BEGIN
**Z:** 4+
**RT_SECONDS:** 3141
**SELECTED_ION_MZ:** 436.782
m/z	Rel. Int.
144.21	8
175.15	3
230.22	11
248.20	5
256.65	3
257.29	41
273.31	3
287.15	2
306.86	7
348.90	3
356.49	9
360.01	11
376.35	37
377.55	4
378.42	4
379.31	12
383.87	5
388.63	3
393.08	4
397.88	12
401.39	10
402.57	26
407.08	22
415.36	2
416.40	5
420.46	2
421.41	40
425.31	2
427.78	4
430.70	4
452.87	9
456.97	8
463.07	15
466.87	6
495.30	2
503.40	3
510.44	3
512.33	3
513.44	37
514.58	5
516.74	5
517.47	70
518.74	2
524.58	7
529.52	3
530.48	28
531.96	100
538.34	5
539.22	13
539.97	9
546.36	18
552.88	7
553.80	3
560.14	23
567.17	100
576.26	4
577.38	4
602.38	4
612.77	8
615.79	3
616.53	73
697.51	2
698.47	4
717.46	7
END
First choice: [TMT6plex]-GIK[TMT6plex]FEVVHK[TMT6plex] (confidence 0.99)
Calculated monoisotopic mass: 1743.1016 Da
Explained intensity: 45%
Bond coverage: 7 of 8
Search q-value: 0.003
Source protein: Coiled-coil and C2 domain-containing protein 1A (CC2D1A, Q6P1N0)
Protein positions: 733-741
Peak annotations:
b1^2+: 144.21
y2^2+: 257.29
b1: 287.15
y4^2+: 356.49
y1: 376.35
b3^2+: 379.31
b4^2+: 452.87
y2: 513.44
y2 13C: 514.58
b5^2+: 517.47
b6^2+: 567.17
b7^2+: 616.53

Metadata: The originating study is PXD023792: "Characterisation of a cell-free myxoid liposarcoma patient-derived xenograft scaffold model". Species of origin: Homo sapiens. Recorded for this sample: material: decellularised tumour scaffold; clinical group: myxoid liposarcoma. Proteolytic enzyme: trypsin. The fragmentation method was CID, and the measurements were made on Orbitrap Fusion. Fragment m/z values are accurate only to about 0.5.